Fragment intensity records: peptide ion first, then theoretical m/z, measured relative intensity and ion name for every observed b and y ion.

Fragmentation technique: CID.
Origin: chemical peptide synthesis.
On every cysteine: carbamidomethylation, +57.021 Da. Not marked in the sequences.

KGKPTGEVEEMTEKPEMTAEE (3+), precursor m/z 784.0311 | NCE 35
277.103 3 y2
348.140 3 y3
449.188 3 y4
463.751 2 b9^2
528.272 4 b10^2
580.228 3 y5
593.792 10 b11^2
644.316 10 b12^2
648.278 1 y11^2
698.383 3 b7
709.271 19 y6
772.885 19 b14^2
797.452 2 b8
806.324 10 y7
821.411 2 b15^2
885.933 11 b16^2
919.887 2 y16^2
926.494 2 b9
934.419 7 y8
951.453 30 b17^2
1001.977 44 b18^2
1018.937 2 y18^2
1037.495 100 b19^2
1055.537 3 b10
1063.461 4 y9
1102.016 71 b20^2
1111.496 3 y20^2
1164.509 4 y10
1186.577 1 b11
1416.667 1 b13

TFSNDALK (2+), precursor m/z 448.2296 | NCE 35
147.113 2 y1
249.123 29 b2
331.234 2 y3
336.155 1 b3
397.706 3 y7^2
560.304 3 y5
565.225 1 b5
647.336 100 y6
749.346 2 b7
794.404 2 y7

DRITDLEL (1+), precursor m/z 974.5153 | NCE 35
486.267 18 b4
601.294 76 b5
714.378 10 b6
843.421 30 b7
859.488 100 y7

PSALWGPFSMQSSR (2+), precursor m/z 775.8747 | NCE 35
256.129 6 b3
349.183 4 y3
369.213 12 b4
477.242 3 y4
498.732 1 y9^2
555.293 24 b5
591.772 10 y10^2
608.282 5 y5
612.314 9 b6
648.314 5 y11^2
683.832 2 y12^2
695.314 6 y6
709.367 3 b7
727.348 2 y13^2
842.383 2 y7
856.435 4 b8
939.435 37 y8
943.467 1 b9
996.457 100 y9
1074.508 1 b10
1182.536 47 y10
1202.566 4 b11
1295.620 7 y11
1366.657 3 y12
1376.630 3 b13

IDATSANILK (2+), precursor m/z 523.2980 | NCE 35
229.118 51 b2
260.197 9 y2
300.155 16 b3
373.281 6 y3
401.203 14 b4
409.243 5 y8^2
466.756 9 y9^2
487.324 11 y4
488.235 6 b5
558.361 23 y5
559.272 7 b6
645.393 68 y6
673.315 2 b7
746.441 43 y7
786.399 6 b8
817.478 100 y8
899.483 8 b9
932.505 20 y9

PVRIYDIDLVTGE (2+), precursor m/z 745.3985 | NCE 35
306.130 23 y3
353.230 4 b3
405.198 7 y4
429.248 4 b7^2
466.314 2 b4
486.761 12 b8^2
518.282 4 y5
543.303 31 b9^2
592.837 20 b10^2
629.377 11 b5
633.309 10 y6
643.361 42 b11^2
647.338 8 y11^2
671.872 14 b12^2
696.872 2 y12^2
857.488 25 b7
861.420 2 y8
972.515 20 b8
1085.599 34 b9
1184.667 81 b10
1285.715 4 b11
1293.668 100 y11
1392.737 5 y12

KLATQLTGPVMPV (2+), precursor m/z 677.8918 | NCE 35
215.139 26 y2
346.180 10 y3
414.271 2 b4
505.306 3 b10^2
542.301 9 y5
570.826 10 b11^2
599.322 10 y6
619.352 12 b12^2
655.414 12 b6
700.370 4 y7
756.461 8 b7
813.454 8 y8
941.512 2 y9
1009.604 24 b10
1042.560 1 y10
1140.645 100 b11

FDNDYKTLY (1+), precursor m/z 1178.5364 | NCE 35
377.146 1 b3
492.173 8 b4
524.308 9 y4
655.236 22 b5
687.371 11 y5
783.331 15 b6
802.398 1 y6
884.378 39 b7
916.441 12 y7
997.463 100 b8

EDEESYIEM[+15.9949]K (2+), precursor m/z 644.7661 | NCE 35
245.077 3 b2
294.148 21 y2
374.119 5 b3
423.191 88 y3
458.210 3 y7^2
503.162 8 b4
522.731 7 y8^2
536.275 100 y4
580.245 3 y9^2
590.194 7 b5
699.338 65 y5
753.257 7 b6
786.370 87 y6
866.341 17 b7
915.413 24 y7
995.384 6 b8
1044.455 11 y8
1142.419 5 b9

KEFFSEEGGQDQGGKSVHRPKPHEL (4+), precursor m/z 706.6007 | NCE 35
240.806 4 y6^3
258.145 4 b2
261.145 1 y2
371.549 1 y9^3
398.203 1 y3
405.213 7 b3
438.756 1 y7^2
462.265 1 y12^3
477.714 2 b8^2
481.272 5 y13^3
495.256 7 y4
506.225 2 b9^2
507.286 5 y8^2
523.958 21 y14^3
552.282 10 b4
556.820 5 y9^2
562.301 12 y15^3
570.254 2 b10^2
571.257 3 b16^3
600.336 10 y10^2
604.280 4 b17^3
604.987 5 y16^3
623.351 2 y5
623.994 11 y17^3
627.767 5 b11^2
639.314 6 b5
643.001 35 y18^3
649.966 1 b18^3
686.016 23 y19^3
691.797 4 b12^2
692.894 7 y12^2
720.404 12 y6
721.405 44 y13^2
729.030 7 y20^3
734.351 1 b20^3
758.040 44 y21^3
768.356 10 b6
777.049 18 b21^3
785.434 28 y14^2
807.063 30 y22^3
809.400 3 b22^3
812.866 5 b15^2
842.948 39 y15^2
855.086 36 b23^3
856.382 100 b16^2
876.505 4 y7
897.399 11 b7
898.100 13 b24^3
899.100 89 y24^3
905.916 1 b17^2
906.977 5 y16^2
935.488 7 y17^2
954.420 7 b8
963.998 26 y18^2
974.445 2 b18^2
1011.442 7 b9
1013.564 3 y8
1028.520 12 y19^2
1052.496 2 b19^2
1093.041 6 y20^2
1101.022 2 b20^2
1136.557 13 y21^2
1139.500 4 b10
1199.664 1 y10
1210.091 5 y22^2
1254.527 12 b11

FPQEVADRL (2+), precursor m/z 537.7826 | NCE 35
245.128 6 b2
287.171 2 y5^2
288.203 9 y2
373.187 4 b3
403.230 8 y3
415.722 6 y7^2
464.248 100 y8^2
472.235 16 b8^2
474.267 30 y4
502.230 10 b4
573.336 25 y5
601.298 7 b5
672.335 2 b6
702.378 23 y6
787.362 4 b7
830.437 25 y7
927.489 2 y8

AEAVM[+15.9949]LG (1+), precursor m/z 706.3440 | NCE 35
272.124 3 b3
336.159 48 y3
371.193 4 b4
435.227 10 y4
506.264 9 y5
518.228 38 b5
631.312 100 b6

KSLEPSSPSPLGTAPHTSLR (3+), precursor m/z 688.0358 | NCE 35
307.174 3 y5^2
329.218 1 b3
355.701 16 y6^2
375.235 3 y3
391.219 2 y7^2
413.719 2 b8^2
441.743 6 y8^2
457.235 2 b9^2
458.261 19 b4
470.254 8 y9^2
476.283 9 y4
505.761 6 b10^2
526.796 1 y10^2
555.314 5 b5
562.303 5 b11^2
575.322 31 y11^2
590.814 6 b12^2
613.342 6 y5
618.838 3 y12^2
641.338 12 b13^2
642.346 4 b6
667.365 31 y13^2
676.856 31 b14^2
710.394 100 y6
725.383 1 b15^2
729.378 8 b7
754.397 2 y15^2
781.432 15 y7
793.912 21 b16^2
802.923 60 y16^2
826.430 2 b8
844.436 4 b17^2
867.444 4 y17^2
882.479 9 y8
887.952 2 b18^2
913.463 25 b9
923.987 3 y18^2
939.501 25 y9
944.494 3 b19^2
967.503 17 y19^2
1052.585 4 y10
1123.599 5 b11
1149.637 4 y11
1180.621 2 b12
1281.668 1 b13
1333.722 1 y13
1352.706 6 b14

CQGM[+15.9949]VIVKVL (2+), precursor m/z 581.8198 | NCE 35
231.170 4 y2
289.096 6 b2
335.747 2 y6^2
346.118 2 b3
359.265 29 y3
458.334 16 y4
466.738 11 b8^2
493.153 17 b4
516.272 100 b9^2
571.418 4 y5
592.222 5 b5
670.486 5 y6
705.306 9 b6
804.374 39 b7
874.543 9 y8
932.469 11 b8
1031.538 2 b9